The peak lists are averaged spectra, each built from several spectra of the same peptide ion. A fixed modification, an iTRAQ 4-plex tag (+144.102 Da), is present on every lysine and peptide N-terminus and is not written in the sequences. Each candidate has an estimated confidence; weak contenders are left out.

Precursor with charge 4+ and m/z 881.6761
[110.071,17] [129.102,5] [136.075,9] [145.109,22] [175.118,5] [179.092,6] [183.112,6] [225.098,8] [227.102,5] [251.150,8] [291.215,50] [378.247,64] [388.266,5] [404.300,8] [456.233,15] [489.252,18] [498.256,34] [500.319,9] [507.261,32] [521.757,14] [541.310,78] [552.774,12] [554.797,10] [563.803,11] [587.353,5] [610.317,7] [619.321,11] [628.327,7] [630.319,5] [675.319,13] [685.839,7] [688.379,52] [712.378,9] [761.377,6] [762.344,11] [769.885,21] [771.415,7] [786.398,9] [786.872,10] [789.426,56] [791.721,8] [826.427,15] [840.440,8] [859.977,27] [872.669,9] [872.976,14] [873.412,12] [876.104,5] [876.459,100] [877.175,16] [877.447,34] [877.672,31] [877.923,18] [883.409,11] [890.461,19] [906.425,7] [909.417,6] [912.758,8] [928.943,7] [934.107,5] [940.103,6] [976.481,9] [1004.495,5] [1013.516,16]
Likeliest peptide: NNTSNSFLEKDLQGDSDDELHSTFYSK
Chance of being right: 0.99
Other possibilities: -
PTMs: only the fixed ones; Calculated monoisotopic mass: 3522.6752 Da; Intensity explained: 71%; Cleavages seen: 19 of 26; Order not fixed by the main ion series: N1-N5, L8-E9, G14-D15, S16-D17
Peaks accounted for:
[110.071,17][imm H] [129.102,5][?] [136.075,9][imm Y] [145.109,22][whole tag] [175.118,5][?] [179.092,6][?] [183.112,6][?] [225.098,8][int(HS)] [227.102,5][?] [251.150,8][int(LH)] [291.215,50][y1] [378.247,64][y2] [388.266,5][?] [404.300,8][?] [456.233,15][b3-18] [489.252,18][?] [498.256,34][y7-18^2+] [500.319,9][?] [507.261,32][y7^2+] [521.757,14][?] [541.310,78][y3] [552.774,12][?] [554.797,10][y8-18^2+] [563.803,11][y8^2+] [587.353,5][?] [610.317,7][?] [619.321,11][y9-18^2+] [628.327,7][y9^2+] [630.319,5][?] [675.319,13][b5] [685.839,7][y10^2+] [688.379,52][y4] [712.378,9][b10^2+] [761.377,6][b11-17^2+] [762.344,11][b6] [769.885,21][b11^2+] [771.415,7][y5-18] [786.398,9][?] [786.872,10][y12^2+] [789.426,56][y5] [791.721,8][y18^3+] [826.427,15][b12^2+] [840.440,8][?] [859.977,27][?] [872.669,9][?] [872.976,14][?] [873.412,12][?] [876.104,5][?] [876.459,100][y6] [877.175,16][parent-18^4+] [877.447,34][?] [877.672,31][?] [877.923,18][?] [883.409,11][b21^3+] [890.461,19][b13^2+] [906.425,7][?] [909.417,6][b7] [912.758,8][?] [928.943,7][?] [934.107,5][?] [940.103,6][?] [976.481,9][b15^2+] [1004.495,5][b8-18] [1013.516,16][y7]

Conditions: The biological material was derived from Plasmodium falciparum. Precursor fragmentation: HCD.